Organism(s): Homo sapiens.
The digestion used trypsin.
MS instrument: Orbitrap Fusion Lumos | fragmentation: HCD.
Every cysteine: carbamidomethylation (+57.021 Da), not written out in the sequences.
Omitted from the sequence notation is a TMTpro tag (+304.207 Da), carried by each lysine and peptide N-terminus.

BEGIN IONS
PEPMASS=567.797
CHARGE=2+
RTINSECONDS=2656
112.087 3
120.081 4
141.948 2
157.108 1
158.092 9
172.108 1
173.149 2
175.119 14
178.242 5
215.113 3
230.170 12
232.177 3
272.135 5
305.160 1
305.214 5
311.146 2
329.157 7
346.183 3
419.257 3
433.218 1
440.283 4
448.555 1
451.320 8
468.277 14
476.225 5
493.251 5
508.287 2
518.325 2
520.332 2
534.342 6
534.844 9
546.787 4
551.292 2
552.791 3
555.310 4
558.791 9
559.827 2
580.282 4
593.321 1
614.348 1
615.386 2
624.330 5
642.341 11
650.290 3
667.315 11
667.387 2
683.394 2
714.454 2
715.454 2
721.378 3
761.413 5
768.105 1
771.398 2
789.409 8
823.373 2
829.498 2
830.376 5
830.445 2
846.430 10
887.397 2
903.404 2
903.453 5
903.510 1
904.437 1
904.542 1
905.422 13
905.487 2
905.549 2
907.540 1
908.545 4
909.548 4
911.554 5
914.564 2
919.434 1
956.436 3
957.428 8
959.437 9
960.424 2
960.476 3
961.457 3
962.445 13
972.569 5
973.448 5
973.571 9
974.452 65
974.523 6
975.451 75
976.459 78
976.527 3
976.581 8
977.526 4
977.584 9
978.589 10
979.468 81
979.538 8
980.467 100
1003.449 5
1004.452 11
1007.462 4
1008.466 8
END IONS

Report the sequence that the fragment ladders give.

The 2+ precursor ion, m/z 567.797, has neutral mass 1133.579 Da.

y series, read from the C-terminus, starting from water plus a proton (19.018):
y1 175.119: +156.101 = R
y? 346.183: +171.064 = maybe G + N; order not shown
y? 493.251: +147.068 = F
y? 580.282: +87.031 = S
y? 667.315: +87.033 = S
Interval from the last y ion to the full peptide (MH+): 467.27 = Y with the terminal +304.21

The b series is read from the N-terminus and starts from a proton (1.007):
b1 468.277: +467.270 = Y with the terminal +304.21
b2 555.310: +87.033 = S
b3 642.341: +87.031 = S
b4 789.409: +147.068 = F
b5 846.430: +57.021 = G
b6 903.453: +57.023 = G
b7 960.476: +57.023 = G
From the last b ion to the whole peptide (MH+ - H2O): 156.10 = R

The sequence assigned to this spectrum is YSSFGGGR, and its computed mass is 1133.579 Da.

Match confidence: firm, 99%
Fragment ions:
175.119 → y1
346.183 → y4
493.251 → y5
580.282 → y6
667.315 → y7
468.277 → b1
555.310 → b2
642.341 → b3
789.409 → b4
846.430 → b5
903.453 → b6
960.476 → b7
157.108 → y1-H2O
158.092 → y1-NH3
215.113 → y2-NH3
272.135 → y3-NH3
329.157 → y4-NH3
476.225 → y5-NH3
650.290 → y7-NH3
624.330 → b3-H2O
771.398 → b4-H2O
440.283 → a1
614.348 → a3
761.413 → a4
558.791 → p-H2O++
112.087 → imm(R-NH3)
120.081 → imm(F)
305.214 → intact tag